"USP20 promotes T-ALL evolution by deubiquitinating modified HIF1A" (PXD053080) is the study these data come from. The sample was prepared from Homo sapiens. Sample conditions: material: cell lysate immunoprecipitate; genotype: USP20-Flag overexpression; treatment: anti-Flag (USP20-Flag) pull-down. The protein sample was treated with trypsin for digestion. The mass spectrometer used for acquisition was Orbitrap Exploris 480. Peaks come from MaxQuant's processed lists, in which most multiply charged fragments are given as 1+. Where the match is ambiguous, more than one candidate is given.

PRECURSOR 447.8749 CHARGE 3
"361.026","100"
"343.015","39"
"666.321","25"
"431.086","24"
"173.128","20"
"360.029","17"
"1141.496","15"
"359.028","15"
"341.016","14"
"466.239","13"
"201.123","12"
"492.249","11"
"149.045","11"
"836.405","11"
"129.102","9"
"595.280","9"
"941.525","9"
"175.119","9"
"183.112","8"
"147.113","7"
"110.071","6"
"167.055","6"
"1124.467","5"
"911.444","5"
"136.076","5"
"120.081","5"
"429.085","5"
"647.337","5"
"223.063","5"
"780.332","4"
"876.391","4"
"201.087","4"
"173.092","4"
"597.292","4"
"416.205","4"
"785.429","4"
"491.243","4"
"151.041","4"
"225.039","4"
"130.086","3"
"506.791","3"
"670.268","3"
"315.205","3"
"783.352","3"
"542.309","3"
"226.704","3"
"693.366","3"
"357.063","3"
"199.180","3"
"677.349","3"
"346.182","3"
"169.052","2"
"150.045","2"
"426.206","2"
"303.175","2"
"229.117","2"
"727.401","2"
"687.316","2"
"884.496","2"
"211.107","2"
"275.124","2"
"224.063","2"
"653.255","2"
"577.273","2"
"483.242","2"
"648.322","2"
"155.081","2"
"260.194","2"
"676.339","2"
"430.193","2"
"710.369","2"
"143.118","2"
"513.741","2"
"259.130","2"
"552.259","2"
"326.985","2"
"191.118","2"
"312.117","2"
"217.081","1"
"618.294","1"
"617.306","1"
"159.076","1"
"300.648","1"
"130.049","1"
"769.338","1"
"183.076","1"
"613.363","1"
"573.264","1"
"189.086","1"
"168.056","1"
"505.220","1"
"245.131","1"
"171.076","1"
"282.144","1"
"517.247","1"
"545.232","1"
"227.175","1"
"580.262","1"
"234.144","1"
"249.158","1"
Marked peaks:
  175.12 y(1)
  346.18 y(3)
  483.24 y(4)
  710.37 y(6)
  911.44 y(8)
  513.74 y(9)²⁺
  1141.50 y(10)
  201.12 b(2)
  580.26 y(5)-NH3
  505.22 y(9)-NH3²⁺
  1124.47 y(10)-NH3
  183.11 b(2)-H2O
  173.13 a(2)
  110.07 H immonium
Top hit: SIDDSNLNHGNR
Estimated probability: 0.95
Competing matches: nothing close
Chemical formula: C52H84N20O22
Theoretical neutral mass: 1340.6069 Da
Precursor mass error: -3.0 ppm
Cleavages seen: 7 of 11
Residues whose order the peaks leave open: S1-I2, S5-N6, L7-N8, G10-N11